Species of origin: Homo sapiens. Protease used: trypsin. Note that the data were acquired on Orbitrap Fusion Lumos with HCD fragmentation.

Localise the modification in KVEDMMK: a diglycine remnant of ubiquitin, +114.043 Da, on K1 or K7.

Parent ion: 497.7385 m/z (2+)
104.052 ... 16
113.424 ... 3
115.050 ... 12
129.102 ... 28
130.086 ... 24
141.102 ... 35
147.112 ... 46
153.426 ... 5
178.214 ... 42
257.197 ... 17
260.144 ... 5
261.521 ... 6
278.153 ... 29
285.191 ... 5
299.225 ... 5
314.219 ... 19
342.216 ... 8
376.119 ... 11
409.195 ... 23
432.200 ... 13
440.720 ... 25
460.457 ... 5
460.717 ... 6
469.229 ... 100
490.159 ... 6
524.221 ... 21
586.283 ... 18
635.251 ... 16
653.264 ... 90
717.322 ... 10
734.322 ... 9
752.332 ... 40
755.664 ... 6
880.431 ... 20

A modification at K1 accounts for y1 at 147.112, y5 at 653.264 and y6 at 752.332, whereas one at K7 does not. The site turns out to be K1: K[GG]VEDMMK.

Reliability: 0.99
Ions assigned: 104.05 M immonium, 129.10 y1-H2O, 130.09 y1-NH3, 147.11 y1, 260.14 y2-H2O, 278.15 y2, 314.22 a2, 342.22 b2, 376.12 int EDM, 409.20 y3, 524.22 y4, 586.28 b4, 635.25 y5-H2O, 653.26 y5, 717.32 b5, 734.32 y6-H2O, 752.33 y6